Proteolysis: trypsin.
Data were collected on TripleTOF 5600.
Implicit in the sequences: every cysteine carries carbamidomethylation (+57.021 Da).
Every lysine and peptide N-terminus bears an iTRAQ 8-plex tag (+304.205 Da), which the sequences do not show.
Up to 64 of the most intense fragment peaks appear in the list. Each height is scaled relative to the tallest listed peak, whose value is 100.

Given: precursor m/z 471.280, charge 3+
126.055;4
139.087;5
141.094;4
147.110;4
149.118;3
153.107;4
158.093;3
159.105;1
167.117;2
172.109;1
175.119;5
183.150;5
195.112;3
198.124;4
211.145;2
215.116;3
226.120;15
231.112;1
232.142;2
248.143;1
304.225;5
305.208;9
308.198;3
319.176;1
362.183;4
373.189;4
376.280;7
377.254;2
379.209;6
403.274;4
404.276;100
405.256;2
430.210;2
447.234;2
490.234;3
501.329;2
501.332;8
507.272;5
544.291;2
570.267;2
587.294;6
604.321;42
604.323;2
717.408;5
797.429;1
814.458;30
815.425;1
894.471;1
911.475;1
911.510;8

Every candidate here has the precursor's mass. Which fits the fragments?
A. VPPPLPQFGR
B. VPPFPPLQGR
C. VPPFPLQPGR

Option: A; peptide: VPPPLPQFGR. Series b and y, matched ions: 10 for A, 6 for B and 6 for C.

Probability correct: 99%
Ions assigned: 404.276 [b1], 604.321 [y5], 814.458 [y7], 226.120 [internal PQ], 911.510 [y8], 501.332 [b2], 587.294 [y5-NH3], 379.209 [y3], 507.272 [y4], 717.408 [y6], 183.150 [internal PL-CO], 175.119 [y1], 362.183 [y3-NH3], 373.189 [internal PQF], 198.124 [internal PQ-CO], 195.112 [internal PP], 158.093 [y1-NH3], 490.234 [y4-NH3], 308.198 [internal PPL], 215.116 [y2-NH3], 211.145 [internal PL], 430.210 [internal PQFG], 232.142 [y2], 167.117 [internal PP-CO], 894.471 [y8-NH3], 797.429 [y7-NH3]